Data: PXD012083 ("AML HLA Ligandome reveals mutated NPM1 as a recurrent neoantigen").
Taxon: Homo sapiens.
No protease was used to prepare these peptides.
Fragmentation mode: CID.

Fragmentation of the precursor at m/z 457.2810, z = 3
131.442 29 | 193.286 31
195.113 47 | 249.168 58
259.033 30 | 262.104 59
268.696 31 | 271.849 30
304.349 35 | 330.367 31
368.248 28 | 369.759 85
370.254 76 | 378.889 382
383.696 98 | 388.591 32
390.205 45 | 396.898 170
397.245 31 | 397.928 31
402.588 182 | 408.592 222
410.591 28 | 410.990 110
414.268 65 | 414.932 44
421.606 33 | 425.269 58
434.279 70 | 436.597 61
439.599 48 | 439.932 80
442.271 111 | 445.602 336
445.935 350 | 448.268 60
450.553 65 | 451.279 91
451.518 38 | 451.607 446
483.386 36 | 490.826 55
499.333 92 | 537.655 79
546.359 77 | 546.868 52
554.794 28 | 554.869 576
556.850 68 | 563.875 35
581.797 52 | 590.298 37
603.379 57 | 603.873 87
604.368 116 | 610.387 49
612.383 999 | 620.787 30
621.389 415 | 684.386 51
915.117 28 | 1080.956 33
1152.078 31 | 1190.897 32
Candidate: AIRRLKELKDQ
ID confidence: firm
Competing matches: none close
Calculated monoisotopic mass: 1368.8201 Da
Precursor error: +0.8 ppm
Explained intensity: 38%
Order taken from the database: A1-R4, L5-K6
Interpreted peaks: [(249.17, "b4(2+)"), (262.10, "y2"), (369.76, "b6(2+)"), (434.28, "b7(2+)"), (451.28, "prec-18(3+)"), (451.61, "prec-17(3+)"), (490.83, "b8(2+)"), (546.36, "b9-17(2+)"), (554.87, "b9(2+)"), (603.38, "b10-18(2+)"), (603.87, "b10-17(2+)"), (612.38, "b10(2+)")]